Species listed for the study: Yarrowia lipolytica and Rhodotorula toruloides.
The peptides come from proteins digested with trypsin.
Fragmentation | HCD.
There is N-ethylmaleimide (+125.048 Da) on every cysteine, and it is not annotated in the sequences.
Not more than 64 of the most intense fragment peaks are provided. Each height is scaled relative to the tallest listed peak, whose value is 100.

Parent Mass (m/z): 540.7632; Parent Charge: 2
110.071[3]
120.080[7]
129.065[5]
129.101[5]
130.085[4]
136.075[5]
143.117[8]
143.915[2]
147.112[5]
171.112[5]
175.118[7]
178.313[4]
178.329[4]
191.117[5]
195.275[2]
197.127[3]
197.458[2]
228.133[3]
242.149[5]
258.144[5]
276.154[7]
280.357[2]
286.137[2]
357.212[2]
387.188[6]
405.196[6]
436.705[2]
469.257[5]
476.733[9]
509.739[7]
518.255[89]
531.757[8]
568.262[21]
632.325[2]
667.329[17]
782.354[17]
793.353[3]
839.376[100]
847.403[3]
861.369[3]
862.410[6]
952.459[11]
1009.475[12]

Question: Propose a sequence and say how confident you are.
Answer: AGLGDVYEEK
Est. probability: 99%
Next best: n/a

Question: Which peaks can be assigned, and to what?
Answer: [(129.065, "b2"), (129.101, "y1-18"), (130.085, "y1-17"), (136.075, "imm Y"), (143.117, "internal GL-28"), (147.112, "y1"), (171.112, "internal GL"), (228.133, "internal GLG"), (242.149, "b3"), (258.144, "y2-18"), (276.154, "y2"), (286.137, "internal LGD"), (387.188, "y3-18"), (405.196, "y3"), (476.733, "y8(2+)"), (531.757, "parent-18(2+)"), (568.262, "y4"), (667.329, "y5"), (782.354, "y6"), (839.376, "y7"), (952.459, "y8"), (1009.475, "y9")]